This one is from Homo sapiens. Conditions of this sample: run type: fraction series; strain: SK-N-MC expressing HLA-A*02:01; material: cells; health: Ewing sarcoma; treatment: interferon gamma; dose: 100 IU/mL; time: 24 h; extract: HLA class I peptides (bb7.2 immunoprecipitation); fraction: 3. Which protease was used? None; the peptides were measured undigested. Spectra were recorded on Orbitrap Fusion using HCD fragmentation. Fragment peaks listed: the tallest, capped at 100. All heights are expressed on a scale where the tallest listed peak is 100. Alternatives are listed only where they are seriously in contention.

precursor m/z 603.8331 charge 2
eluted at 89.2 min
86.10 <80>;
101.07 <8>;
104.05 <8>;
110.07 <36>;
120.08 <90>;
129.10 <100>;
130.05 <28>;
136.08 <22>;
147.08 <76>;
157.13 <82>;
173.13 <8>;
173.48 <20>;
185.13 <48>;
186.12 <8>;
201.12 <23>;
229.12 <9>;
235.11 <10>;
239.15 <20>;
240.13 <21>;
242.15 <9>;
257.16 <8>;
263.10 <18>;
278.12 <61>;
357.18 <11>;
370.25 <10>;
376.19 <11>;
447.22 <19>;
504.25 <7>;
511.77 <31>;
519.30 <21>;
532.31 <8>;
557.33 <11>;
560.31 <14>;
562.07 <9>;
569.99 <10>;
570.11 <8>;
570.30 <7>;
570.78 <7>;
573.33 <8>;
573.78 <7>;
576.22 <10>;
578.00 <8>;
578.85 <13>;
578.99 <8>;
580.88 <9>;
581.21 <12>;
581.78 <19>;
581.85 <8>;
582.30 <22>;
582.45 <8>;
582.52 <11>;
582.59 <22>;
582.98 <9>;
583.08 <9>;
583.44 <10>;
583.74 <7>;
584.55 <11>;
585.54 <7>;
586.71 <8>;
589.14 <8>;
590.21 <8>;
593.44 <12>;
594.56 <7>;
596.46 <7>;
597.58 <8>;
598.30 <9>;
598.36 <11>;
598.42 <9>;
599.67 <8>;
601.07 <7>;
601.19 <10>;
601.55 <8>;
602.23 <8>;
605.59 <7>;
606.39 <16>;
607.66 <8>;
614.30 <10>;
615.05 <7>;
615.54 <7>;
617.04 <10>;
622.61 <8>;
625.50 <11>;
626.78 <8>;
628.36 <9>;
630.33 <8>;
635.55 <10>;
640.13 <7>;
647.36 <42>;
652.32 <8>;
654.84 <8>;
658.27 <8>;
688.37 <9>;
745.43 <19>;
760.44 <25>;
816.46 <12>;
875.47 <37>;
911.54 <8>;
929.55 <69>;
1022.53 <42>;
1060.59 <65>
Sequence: ALFDIQKIMQ, almost certain, 99%
Modified residues: none
Calculated monoisotopic mass: 1205.6478 Da
Mass error: +3.2 ppm
Cleavages seen: 8 of 9
Stretches of unproven order: A1-L2
Fragment annotation:
m/z 147.08: y1
m/z 278.12: y2
m/z 519.30: y4
m/z 647.36: y5
m/z 760.44: y6
m/z 875.47: y7
m/z 1022.53: y8
m/z 511.77: y8 2+
m/z 185.13: b2
m/z 447.22: b4
m/z 560.31: b5
m/z 688.37: b6
m/z 816.46: b7
m/z 929.55: b8
m/z 1060.59: b9
m/z 130.05: y1-NH3
m/z 630.33: y5-NH3
m/z 911.54: b8-H2O
m/z 157.13: a2
m/z 532.31: a5
m/z 201.12: int(DI-CO)
m/z 229.12: int(DI)
m/z 235.11: int(FD-CO)
m/z 242.15: int(IQ)
m/z 257.16: int(QK)
m/z 263.10: int(FD)
m/z 357.18: int(DIQ)
m/z 370.25: int(IQK)
m/z 376.19: int(LFD)
m/z 504.25: int(FDIQ)
m/z 86.10: immonium L/I
m/z 101.07: immonium Q
m/z 104.05: immonium M
m/z 120.08: immonium F